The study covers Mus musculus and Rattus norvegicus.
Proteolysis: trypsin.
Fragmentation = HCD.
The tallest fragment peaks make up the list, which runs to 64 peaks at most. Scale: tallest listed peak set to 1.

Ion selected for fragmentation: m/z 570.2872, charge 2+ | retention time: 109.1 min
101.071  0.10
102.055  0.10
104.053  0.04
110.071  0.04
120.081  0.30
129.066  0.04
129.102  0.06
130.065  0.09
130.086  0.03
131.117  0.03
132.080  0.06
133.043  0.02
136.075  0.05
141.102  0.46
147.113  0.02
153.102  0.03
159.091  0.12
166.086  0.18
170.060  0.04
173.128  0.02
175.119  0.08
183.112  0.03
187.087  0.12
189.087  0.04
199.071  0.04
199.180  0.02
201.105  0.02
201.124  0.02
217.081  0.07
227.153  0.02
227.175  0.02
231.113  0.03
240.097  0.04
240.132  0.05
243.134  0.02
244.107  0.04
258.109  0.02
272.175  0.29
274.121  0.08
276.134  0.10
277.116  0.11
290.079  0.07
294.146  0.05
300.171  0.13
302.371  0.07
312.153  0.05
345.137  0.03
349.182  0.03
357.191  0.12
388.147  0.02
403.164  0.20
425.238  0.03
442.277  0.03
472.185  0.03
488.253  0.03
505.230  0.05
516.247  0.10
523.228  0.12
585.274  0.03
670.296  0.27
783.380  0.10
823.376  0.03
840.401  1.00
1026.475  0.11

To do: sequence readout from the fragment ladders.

The uncharged mass of the precursor at m/z 570.2872 (2+) is 1138.560 Da.

y ladder (C-terminus first), start = water + proton (19.018):
y1 175.119: +156.101 = R
y3 349.182: +174.063 = tentatively S + S
y? 523.228: +174.046 = tentatively S + S
y? 670.296: +147.068 = F
y? 783.380: +113.084 = L/I
y? 840.401: +57.021 = G
y? 1026.475: +186.074 = W
Beyond the last y ion, up to the whole peptide (MH+): 113.09 = L/I

b series (read from the N-terminus; start 1.007, a proton):
b2 300.171: +299.164 = perhaps L/I + W (order unknown)
b3 357.191: +57.020 = G

So far the sequence reads LWGLF<174.046><174.063>R, with masses in place of the unread parts. L is written for L/I.

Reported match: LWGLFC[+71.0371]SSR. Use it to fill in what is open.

C[+71.0371] accounts for the 174.046 gap (calc. 174.046).
SS accounts for the 174.063 gap (calc. 174.064).
Calculated mass 1138.559 Da; observed 1138.560 Da.

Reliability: fairly high
Peak assignments:
ion	m/z
imm F	120.081
imm W	159.091
y1+	175.119
int WG	244.107
a2+	272.175
b2+	300.171
y3+	349.182
b3+	357.191
y4+	523.228
y5+	670.296
y6+	783.380
y7-NH3+	823.376
y7+	840.401
y8+	1026.475